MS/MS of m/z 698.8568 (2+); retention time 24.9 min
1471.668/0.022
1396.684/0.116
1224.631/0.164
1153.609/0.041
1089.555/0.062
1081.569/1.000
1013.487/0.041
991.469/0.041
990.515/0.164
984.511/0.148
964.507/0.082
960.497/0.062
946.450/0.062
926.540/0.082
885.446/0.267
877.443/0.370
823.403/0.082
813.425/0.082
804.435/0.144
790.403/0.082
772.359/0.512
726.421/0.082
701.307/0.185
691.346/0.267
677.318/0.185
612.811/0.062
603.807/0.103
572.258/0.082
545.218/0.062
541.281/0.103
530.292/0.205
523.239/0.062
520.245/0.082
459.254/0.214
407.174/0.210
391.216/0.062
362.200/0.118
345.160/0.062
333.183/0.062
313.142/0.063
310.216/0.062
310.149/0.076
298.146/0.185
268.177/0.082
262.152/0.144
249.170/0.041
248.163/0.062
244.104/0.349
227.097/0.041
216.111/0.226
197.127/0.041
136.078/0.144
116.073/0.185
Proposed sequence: GWYLSLM(ox)APNTK - very likely, 90%
Mods: oxidation on M7
Monoisotopic mass: 1395.6857 Da
Mass error: +9.6 ppm
Cleavages seen: 9 of 11
Protein's organism: Dicentrarchus labrax
Ion assignments: imm. Y 136.078, a2 216.111, b2 244.104, y2 248.163, y3 362.200, b3 407.174, y4 459.254, b4 520.245, y5 530.292, y6 677.318, y7 790.403, y8 877.443, y9 990.515, y10 1153.609, precursor 1396.684

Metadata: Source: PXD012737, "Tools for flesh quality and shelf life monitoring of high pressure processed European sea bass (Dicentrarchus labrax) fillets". The biological source of the sample is Dicentrarchus labrax. Conditions of this sample: run type: pooled QC. Digestion was done with trypsin. Run on TripleTOF 5600.